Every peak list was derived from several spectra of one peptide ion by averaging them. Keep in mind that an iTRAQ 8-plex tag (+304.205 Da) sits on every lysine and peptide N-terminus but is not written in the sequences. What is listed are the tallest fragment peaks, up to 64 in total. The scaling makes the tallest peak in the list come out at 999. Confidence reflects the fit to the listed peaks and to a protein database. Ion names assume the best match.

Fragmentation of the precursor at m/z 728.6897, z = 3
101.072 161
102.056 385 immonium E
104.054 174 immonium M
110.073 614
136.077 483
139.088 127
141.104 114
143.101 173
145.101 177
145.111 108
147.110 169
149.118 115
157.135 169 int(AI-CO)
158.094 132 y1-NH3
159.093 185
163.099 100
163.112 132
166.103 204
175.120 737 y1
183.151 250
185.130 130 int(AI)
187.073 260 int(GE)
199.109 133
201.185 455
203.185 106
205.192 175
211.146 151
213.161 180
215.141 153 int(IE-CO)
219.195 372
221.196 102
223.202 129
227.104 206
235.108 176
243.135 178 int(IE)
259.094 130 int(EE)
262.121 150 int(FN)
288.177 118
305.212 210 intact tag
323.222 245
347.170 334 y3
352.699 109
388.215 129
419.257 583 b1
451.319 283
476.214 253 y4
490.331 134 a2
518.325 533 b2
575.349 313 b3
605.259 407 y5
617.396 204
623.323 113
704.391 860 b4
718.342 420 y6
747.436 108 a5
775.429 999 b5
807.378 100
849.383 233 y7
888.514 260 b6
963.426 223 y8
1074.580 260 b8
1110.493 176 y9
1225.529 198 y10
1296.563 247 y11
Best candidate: NVGEAIADFNMIEEGDR - very high
PTMs: only the fixed ones | Elemental formula: C85[13C]7H146N25[15N]O33S | Calculated monoisotopic mass: 2183.0472 Da | Intensity explained: 59% | Source protein: tRNA-cytidine(32) 2-sulfurtransferase (ttcA, P76055) | Location: 25-41 | Organism: Escherichia coli | Stretches of unproven order: G15-D16

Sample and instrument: Organism of origin: Escherichia coli. Fragmentation by HCD.